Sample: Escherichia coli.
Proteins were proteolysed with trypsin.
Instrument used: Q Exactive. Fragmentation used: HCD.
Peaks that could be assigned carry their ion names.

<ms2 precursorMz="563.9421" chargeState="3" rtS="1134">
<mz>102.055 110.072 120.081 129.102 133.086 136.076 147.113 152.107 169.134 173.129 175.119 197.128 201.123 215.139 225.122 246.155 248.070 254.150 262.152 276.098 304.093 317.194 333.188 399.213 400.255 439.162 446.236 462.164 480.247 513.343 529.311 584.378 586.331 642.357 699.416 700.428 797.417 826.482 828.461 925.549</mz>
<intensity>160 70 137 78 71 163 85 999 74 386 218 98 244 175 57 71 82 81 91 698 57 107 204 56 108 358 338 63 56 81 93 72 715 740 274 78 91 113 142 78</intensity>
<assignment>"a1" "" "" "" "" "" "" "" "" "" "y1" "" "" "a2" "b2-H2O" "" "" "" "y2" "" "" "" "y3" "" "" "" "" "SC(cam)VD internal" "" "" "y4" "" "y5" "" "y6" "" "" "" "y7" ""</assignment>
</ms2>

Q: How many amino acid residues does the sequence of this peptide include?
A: 15 amino acid residues.

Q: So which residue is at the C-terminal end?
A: That is arginine (R).

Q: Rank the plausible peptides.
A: EISC(cam)VDSAELGK(cr)ASR [99%]

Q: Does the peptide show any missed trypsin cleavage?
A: The peptide contains none.

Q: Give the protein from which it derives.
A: Phosphoglucosamine mutase (glmM, Q8X9L2), residues 136 to 150.

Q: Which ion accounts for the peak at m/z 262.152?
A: At m/z 262.152 the ion is y2, which denotes the last 2 residues (SR), charge 1+.

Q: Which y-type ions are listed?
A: y1, y2, y3, y4, y5, y6 and y7.